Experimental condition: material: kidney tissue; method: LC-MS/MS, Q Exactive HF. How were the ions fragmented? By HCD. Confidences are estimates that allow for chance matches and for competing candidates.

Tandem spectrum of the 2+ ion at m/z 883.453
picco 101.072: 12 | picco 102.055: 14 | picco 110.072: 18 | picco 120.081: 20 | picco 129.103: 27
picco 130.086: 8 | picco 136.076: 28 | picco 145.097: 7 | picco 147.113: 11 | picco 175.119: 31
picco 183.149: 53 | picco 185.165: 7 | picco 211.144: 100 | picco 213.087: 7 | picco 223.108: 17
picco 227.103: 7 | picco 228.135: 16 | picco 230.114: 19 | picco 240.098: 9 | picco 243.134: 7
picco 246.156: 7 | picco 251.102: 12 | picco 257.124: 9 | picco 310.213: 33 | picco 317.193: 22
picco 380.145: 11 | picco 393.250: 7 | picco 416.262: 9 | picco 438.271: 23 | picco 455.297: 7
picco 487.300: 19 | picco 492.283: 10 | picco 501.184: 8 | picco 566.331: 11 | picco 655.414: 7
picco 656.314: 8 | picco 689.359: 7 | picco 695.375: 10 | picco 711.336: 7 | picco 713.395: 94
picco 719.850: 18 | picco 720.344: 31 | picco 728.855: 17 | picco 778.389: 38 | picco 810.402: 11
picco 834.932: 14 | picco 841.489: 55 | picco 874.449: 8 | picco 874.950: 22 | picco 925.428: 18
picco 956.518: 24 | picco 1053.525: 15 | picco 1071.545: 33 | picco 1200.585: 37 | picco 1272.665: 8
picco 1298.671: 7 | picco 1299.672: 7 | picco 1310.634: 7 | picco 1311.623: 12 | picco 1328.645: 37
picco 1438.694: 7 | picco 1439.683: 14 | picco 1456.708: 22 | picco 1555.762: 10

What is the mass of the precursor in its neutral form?
Multiplying (m/z − 1.00728) by 2 gives a neutral mass of 1764.891 Da.

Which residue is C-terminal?
The residue is arginine (R).

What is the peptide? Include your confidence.
PLVQQEDDKPEAVAAR
Confidence: 0.90
Other possibilities: none

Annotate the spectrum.
m/z 101.072: immonium Q
m/z 102.055: immonium E
m/z 175.119: y1
m/z 183.149: a2
m/z 211.144: b2
m/z 227.103: internal PE
m/z 228.135: internal VQ
m/z 246.156: y2
m/z 257.124: internal QQ
m/z 310.213: b3
m/z 317.193: y3
m/z 416.262: y4
m/z 438.271: b4
m/z 487.300: y5
m/z 566.331: b5
m/z 656.314: y12-NH3++
m/z 695.375: b6
m/z 713.395: y7
m/z 719.850: y13-H2O++
m/z 720.344: y13-NH3++
m/z 728.855: y13++
m/z 778.389: y14++
m/z 810.402: b7
m/z 834.932: y15++
m/z 841.489: y8
m/z 874.449: parent-H2O++
m/z 874.950: parent-NH3++
m/z 925.428: b8
m/z 956.518: y9
m/z 1053.525: b9
m/z 1071.545: y10
m/z 1200.585: y11
m/z 1310.634: y12-H2O
m/z 1311.623: y12-NH3
m/z 1328.645: y12
m/z 1438.694: y13-H2O
m/z 1439.683: y13-NH3
m/z 1456.708: y13
m/z 1555.762: y14

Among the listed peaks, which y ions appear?
y1, y2, y3, y4, y5, y7, y8, y9, y10, y11, y12, y13, y14 and y15.

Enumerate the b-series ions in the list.
b2, b3, b4, b5, b6, b7, b8 and b9.